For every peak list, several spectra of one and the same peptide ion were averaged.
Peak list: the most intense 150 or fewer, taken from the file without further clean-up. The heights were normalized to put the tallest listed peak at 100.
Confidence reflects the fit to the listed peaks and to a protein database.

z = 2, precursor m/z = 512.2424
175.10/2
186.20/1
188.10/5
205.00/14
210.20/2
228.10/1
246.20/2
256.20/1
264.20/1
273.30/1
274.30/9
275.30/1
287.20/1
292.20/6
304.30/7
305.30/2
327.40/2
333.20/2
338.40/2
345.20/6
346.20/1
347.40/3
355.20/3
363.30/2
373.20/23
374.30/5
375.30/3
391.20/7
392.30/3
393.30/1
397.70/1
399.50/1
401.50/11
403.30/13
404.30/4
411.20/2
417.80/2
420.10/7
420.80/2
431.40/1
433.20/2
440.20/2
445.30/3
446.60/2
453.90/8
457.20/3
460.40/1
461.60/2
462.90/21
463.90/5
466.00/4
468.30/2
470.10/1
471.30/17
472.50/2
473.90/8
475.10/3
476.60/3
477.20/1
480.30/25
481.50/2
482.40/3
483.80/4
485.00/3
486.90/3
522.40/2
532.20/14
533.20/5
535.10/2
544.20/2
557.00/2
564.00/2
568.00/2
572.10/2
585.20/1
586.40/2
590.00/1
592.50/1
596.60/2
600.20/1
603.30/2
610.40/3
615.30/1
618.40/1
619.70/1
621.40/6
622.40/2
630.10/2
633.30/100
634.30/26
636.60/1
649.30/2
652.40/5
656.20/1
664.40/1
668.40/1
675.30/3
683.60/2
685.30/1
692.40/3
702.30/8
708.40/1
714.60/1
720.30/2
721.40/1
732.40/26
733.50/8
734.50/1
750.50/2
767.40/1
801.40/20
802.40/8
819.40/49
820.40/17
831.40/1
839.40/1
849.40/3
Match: GM[+15.9949]SVTEVER, very high
PTMs: oxidation on M2
Bond coverage: 7 of 8
Source protein: Methionine synthase (metH, P13009)
Location: 1208-1216
Taxon: Escherichia coli
Interpreted peaks: y1 (175.10), b2 (205.00), b3 (292.20), y2 (304.30), b4-H2O (373.20), b4-H2O isotope (374.30), b4 (391.20), y3 (403.30), y3 isotope (404.30), y4 (532.20), y4 isotope (533.20), b6-H2O (603.30), b6 (621.40), b6 isotope (622.40), y5 (633.30), y5 isotope (634.30), b7-H2O (702.30), b7 (720.30), y6 (732.40), y6 isotope (733.50), y7-H2O (801.40), y7-H2O isotope (802.40), y7 (819.40), y7 isotope (820.40), b8 (849.40)

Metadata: The sample under study is from Escherichia coli. Precursors were fragmented using CID. Fragment tolerance: 0.5 m/z.